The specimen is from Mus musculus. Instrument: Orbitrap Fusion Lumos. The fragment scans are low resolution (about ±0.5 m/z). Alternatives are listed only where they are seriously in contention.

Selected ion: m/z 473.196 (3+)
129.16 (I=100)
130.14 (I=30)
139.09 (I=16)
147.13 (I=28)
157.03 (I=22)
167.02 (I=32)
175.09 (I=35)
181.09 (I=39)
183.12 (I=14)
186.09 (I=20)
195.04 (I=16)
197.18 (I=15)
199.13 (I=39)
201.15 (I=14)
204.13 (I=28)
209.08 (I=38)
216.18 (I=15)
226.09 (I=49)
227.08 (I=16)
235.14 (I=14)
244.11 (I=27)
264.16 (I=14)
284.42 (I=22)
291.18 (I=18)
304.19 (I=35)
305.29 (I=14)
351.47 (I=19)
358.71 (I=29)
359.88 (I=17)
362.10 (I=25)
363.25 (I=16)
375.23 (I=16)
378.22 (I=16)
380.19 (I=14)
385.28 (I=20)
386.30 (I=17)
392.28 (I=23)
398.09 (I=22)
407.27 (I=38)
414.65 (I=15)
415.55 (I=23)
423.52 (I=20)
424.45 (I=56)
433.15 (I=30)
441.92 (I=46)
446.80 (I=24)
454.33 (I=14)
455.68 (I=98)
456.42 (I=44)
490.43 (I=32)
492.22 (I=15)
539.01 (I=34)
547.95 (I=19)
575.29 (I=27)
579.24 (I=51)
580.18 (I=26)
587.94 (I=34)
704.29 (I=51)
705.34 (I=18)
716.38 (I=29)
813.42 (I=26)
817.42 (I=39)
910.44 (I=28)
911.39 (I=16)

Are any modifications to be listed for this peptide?
Yes, the following: phosphorylation on S5.

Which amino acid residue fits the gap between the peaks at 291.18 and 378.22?
Gap of 87.04 observed, consistent with residue mass 87.03 for serine (S).

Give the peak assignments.
y1-H2O (129.16); y6 (579.24); b2-H2O (226.09); y9-H3PO4++ (441.92); y8++ (407.27); y11++ (587.94); y10++ or y11-H3PO4++ (539.01); y10-H3PO4++ or y9++ (490.43); y7 (716.38); y7++ (358.71); y2 (204.13); y1 (147.13); b2 (244.11); y6 M+1 (580.18); y8 (813.42); y2-H2O (186.09); y3 (291.18); y4 (378.22); y5 (492.22); b8-H3PO4++ (414.65); a2 (216.18)

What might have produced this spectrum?
ENPPS(+79.97)PHSNSSGK
P(correct): 0.99
Lower-ranked matches: none in contention